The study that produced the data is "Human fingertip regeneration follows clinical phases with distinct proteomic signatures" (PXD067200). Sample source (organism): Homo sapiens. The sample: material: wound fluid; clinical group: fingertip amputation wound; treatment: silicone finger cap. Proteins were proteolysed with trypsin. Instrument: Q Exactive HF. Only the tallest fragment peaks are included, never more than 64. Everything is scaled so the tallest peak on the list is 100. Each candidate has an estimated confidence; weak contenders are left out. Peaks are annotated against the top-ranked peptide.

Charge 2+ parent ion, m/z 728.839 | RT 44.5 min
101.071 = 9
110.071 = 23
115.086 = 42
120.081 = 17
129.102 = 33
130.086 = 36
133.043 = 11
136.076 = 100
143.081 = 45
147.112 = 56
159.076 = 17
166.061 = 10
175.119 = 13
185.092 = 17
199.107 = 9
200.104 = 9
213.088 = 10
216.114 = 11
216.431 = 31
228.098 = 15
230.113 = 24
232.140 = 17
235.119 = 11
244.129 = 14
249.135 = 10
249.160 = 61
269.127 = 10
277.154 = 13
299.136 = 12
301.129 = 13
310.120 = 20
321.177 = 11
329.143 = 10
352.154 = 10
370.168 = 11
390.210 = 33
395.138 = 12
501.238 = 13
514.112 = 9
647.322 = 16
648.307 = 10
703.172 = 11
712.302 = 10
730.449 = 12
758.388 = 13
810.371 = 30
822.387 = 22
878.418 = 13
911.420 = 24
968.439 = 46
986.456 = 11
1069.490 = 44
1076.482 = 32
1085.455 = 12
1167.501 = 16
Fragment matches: y1 (147.112) | y4 (647.322) | y6 (911.420) | y7 (968.439) | y8 (1069.490) | b2 (143.081) | b3 (230.113) | b9 (810.371) | y1-H2O (129.102) | y1-NH3 (130.086) | y3-H2O (501.238) | b4-H2O (269.127) | b5-H2O (370.168) | a2 (115.086) | AS internal (159.076) | immonium Q (101.071) | immonium Y (136.076)
Peptide candidates:
* AASGTTGTYQE[Carbamidomethyl]WK	low
Observed mass: 1455.663 Da